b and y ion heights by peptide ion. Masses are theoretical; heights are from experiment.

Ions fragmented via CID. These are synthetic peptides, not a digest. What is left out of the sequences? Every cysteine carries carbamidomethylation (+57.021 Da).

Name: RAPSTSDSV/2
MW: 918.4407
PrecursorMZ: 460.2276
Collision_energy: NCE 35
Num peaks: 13
205.118 200 y2
228.146 120 b2
320.145 40 y3
358.172 80 b7(2+)
401.688 999 b8(2+)
407.177 80 y4
412.230 80 b4
508.225 40 y5
513.278 120 b5
600.310 160 b6
692.310 80 y7
715.337 320 b7
802.369 360 b8

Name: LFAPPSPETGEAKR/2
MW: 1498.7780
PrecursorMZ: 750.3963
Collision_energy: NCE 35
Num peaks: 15
261.160 10 b2
374.251 10 y3
503.294 10 y4
536.275 30 y10(2+)
584.801 999 y11(2+)
613.334 20 b6
620.320 260 y12(2+)
661.363 30 y6
693.854 20 y13(2+)
710.387 10 b7
887.458 50 y8
974.490 10 y9
1071.543 60 y10
1168.596 60 y11
1239.633 10 y12

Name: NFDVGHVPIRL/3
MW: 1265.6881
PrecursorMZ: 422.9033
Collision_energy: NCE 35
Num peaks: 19
132.102 10 y1
249.674 60 y4(2+)
262.119 180 b2
288.203 10 y2
299.208 20 y5(2+)
335.651 20 b6(2+)
367.737 30 y6(2+)
377.146 80 b3
385.185 120 b7(2+)
396.248 220 y7(2+)
401.287 30 y3
445.782 230 y8(2+)
476.214 10 b4
498.340 180 y4
503.296 999 y9(2+)
568.304 20 b10(2+)
576.830 90 y10(2+)
597.408 20 y5
670.294 20 b6